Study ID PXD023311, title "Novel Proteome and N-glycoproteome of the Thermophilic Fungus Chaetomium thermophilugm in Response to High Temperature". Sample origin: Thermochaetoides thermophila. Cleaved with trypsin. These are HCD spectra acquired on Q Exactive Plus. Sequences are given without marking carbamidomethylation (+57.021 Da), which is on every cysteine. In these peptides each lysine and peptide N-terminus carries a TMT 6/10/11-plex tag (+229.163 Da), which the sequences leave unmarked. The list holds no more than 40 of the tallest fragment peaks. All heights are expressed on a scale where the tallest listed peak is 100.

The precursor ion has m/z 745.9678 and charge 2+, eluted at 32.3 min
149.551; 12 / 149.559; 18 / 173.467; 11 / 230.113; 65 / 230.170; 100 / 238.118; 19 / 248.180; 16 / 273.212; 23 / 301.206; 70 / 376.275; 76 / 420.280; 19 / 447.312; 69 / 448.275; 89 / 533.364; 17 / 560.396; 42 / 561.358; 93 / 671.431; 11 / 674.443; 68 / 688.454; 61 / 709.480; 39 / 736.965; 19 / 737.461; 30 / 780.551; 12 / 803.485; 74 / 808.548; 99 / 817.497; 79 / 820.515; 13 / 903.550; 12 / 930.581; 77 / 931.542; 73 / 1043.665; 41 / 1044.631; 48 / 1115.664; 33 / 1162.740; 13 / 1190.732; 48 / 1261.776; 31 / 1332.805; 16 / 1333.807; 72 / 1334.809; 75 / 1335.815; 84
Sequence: AFLLEQLAK (confidence 0.99)
Mods: only the fixed ones; Share of listed intensity explained: 68%; Cleavages seen: 8 of 8; Protein match: HMG box domain-containing protein (CTHT_0026170, G0S6B6); Order not shown by the fragments: none
Peak identities: {"230.170": "whole tag", "273.212": "a(1)+", "301.206": "b(1)+", "376.275": "y(1)+", "420.280": "a(2)+", "447.312": "y(2)+", "448.275": "b(2)+", "533.364": "a(3)+", "560.396": "y(3)+", "561.358": "b(3)+", "671.431": "y(4)-NH3+", "674.443": "b(4)+", "688.454": "y(4)+", "736.965": "prec-H2O++", "737.461": "prec-NH3++", "803.485": "b(5)+", "817.497": "y(5)+", "903.550": "a(6)+", "930.581": "y(6)+", "931.542": "b(6)+", "1043.665": "y(7)+", "1044.631": "b(7)+", "1115.664": "b(8)+", "1190.732": "y(8)+"}